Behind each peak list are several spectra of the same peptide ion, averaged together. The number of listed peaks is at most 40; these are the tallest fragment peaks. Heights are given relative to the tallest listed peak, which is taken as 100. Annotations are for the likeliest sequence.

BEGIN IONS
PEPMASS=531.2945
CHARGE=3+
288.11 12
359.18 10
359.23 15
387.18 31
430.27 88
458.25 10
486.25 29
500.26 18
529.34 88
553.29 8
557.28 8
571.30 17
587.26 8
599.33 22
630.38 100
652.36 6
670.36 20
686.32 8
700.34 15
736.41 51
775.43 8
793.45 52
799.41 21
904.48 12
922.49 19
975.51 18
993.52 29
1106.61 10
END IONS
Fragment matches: y3 +ALR at 359.23, y4 +A at 430.27, y5 +V at 529.34, y6 +T at 630.38, y7 +Y at 793.45, y8 +E at 922.49, y9 +A at 993.52, y10 +I at 1106.61, b4 at 387.18, b5 +V at 486.25, b6 +I at 599.33, b7 +A at 670.36, b8 +E at 799.41, y7-H2O at 775.43, y8-H2O at 904.48, y9-H2O at 975.51, b7-H2O at 652.36, a4 at 359.18, a5 at 458.25, SAE internal at 288.11
Assignment: VSAEVIAEYTVAALR 99%
Modifications: none
Elemental formula: C71H118N18O23
Bonds covered: 9 of 14
Order taken from the database: V1-E4, A13-R15

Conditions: organism=Zea mays. The peptide ions were fragmented by CID.